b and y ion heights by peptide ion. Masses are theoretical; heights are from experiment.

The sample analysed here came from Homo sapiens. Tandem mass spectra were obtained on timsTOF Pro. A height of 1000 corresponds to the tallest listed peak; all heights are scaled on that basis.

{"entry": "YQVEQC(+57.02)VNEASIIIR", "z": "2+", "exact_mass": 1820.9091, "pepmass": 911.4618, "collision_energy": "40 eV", "ions": [[292.129,608,"b2"],[391.198,1000,"b3"],[401.287,916,"y3"],[520.240,650,"b4"],[601.403,476,"y5"],[672.440,951,"y6"],[801.483,350,"y7"],[808.329,70,"b6"],[907.398,545,"b7"],[915.526,657,"y8"],[1014.594,490,"y9"],[1150.483,434,"b9"],[1174.625,476,"y10"],[1302.683,350,"y11"],[1431.726,427,"y12"],[1530.794,336,"y13"]]}

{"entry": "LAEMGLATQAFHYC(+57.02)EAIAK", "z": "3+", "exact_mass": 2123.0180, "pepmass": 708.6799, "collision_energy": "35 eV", "ions": [[314.171,965,"b3"],[502.233,805,"b5"],[531.314,363,"y5"],[605.290,788,"y10(2+)"],[719.843,80,"y12(2+)"],[755.361,682,"y13(2+)"],[797.363,726,"b14(2+)"],[811.903,1000,"y14(2+)"],[840.414,381,"y15(2+)"],[854.408,858,"y7"],[970.456,354,"y17(2+)"],[991.467,823,"y8"],[1005.974,982,"y18(2+)"],[1138.535,407,"y9"],[1209.572,434,"y10"],[1337.631,469,"y11"]]}

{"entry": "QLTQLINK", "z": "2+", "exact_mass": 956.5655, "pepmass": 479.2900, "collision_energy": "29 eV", "ions": [[261.156,408,"y2"],[343.198,664,"b3"],[374.240,544,"y3"],[471.256,440,"b4"],[487.324,592,"y4"],[584.340,688,"b5"],[615.382,320,"y5"],[716.430,1000,"y6"],[829.514,616,"y7"]]}

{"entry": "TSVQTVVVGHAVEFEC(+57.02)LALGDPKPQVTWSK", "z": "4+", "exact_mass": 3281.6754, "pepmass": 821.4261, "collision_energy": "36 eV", "ions": [[416.214,328,"b4"],[420.224,503,"y3"],[517.262,542,"b5"],[521.272,695,"y4"],[535.803,638,"y9(2+)"],[540.296,542,"b11(2+)"],[616.330,316,"b6"],[713.888,622,"y13(2+)"],[845.452,373,"y7"],[850.445,1000,"y15(2+)"],[973.547,356,"y8"],[1053.022,622,"y18(2+)"],[1070.599,56,"y9"],[1079.584,288,"b11"],[1102.556,486,"y19(2+)"],[1185.626,463,"y10"],[1242.648,378,"y11"],[1284.649,463,"y23(2+)"],[1426.769,373,"y13"]]}

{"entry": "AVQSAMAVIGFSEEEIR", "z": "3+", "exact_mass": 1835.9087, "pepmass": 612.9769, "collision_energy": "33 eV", "ions": [[288.203,350,"y2"],[386.203,238,"b4"],[457.241,711,"b5"],[546.288,412,"y4"],[588.281,214,"b6"],[659.318,609,"b7"],[675.331,350,"y5"],[758.387,442,"b8"],[762.363,626,"y6"],[871.471,241,"b9"],[909.431,449,"y7"],[966.453,1000,"y8"],[1079.537,235,"y9"],[1178.605,211,"y10"]]}

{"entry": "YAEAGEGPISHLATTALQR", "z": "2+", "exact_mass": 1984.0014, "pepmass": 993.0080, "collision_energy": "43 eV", "ions": [[487.299,273,"y4"],[588.346,1000,"y5"],[621.251,570,"b6"],[678.273,859,"b7"],[689.394,422,"y6"],[760.431,523,"y7"],[873.515,867,"y8"],[888.410,305,"b9"],[975.442,656,"b10"],[1010.574,500,"y9"],[1097.606,555,"y10"],[1112.501,484,"b11"],[1225.585,328,"b12"],[1364.765,320,"y13"]]}

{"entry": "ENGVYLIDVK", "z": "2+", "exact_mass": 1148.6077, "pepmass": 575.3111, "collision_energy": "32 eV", "ions": [[244.093,381,"b2"],[246.181,716,"y2"],[301.114,424,"b3"],[361.208,263,"y3"],[474.292,619,"y4"],[563.246,216,"b5"],[587.376,1000,"y5"],[676.330,220,"b6"],[750.440,614,"y6"],[849.508,542,"y7"],[906.529,491,"y8"],[1020.572,178,"y9"]]}